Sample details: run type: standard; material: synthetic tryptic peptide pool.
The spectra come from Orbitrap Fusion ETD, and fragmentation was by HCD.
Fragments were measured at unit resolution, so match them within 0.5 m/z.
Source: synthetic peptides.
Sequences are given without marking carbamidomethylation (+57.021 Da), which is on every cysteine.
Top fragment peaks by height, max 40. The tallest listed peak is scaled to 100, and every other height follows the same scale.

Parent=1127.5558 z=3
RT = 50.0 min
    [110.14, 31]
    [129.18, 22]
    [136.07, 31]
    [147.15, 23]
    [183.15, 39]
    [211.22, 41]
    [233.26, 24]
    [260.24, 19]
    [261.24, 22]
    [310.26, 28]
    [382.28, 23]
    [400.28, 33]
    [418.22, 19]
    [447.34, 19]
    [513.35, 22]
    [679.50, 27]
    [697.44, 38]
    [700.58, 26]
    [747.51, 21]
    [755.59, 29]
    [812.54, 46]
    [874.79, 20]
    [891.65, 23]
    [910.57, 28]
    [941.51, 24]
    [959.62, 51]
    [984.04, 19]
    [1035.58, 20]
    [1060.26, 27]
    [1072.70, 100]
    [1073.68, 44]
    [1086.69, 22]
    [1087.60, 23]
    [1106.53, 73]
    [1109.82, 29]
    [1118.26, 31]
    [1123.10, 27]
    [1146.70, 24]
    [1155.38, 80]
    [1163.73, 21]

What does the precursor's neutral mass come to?
3379.646 Da, calculated as (m/z − 1.00728) × 3.

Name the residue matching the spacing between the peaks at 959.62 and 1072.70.
Peak-to-peak difference 113.08; matches leucine or isoleucine (L/I), residue mass 113.08.

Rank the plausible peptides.
FLGELHDFIPGTSGYLAYHVQNEINM[+15.9949]SAIK
Conf.: near certain, 99%
Other candidates: none close

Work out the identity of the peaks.
y1 147.15 | y2 260.24 | y6 679.50 | y9 1035.58 | y10 1163.73 | y12²⁺ 700.58 | y17²⁺ 984.04 | y20²⁺ 1106.53 | y21²⁺ 1155.38 | b2 261.24 | b4 447.34 | b6 697.44 | b7 812.54 | b8 959.62 | b9 1072.70 | b16²⁺ 874.79 | b19²⁺ 1060.26 | b20²⁺ 1109.82 | y1-H2O 129.18 | a2 233.26 | y25³⁺ or b8-H2O 941.51 | imm H 110.14 | imm Y 136.07 | b9 13C 1073.68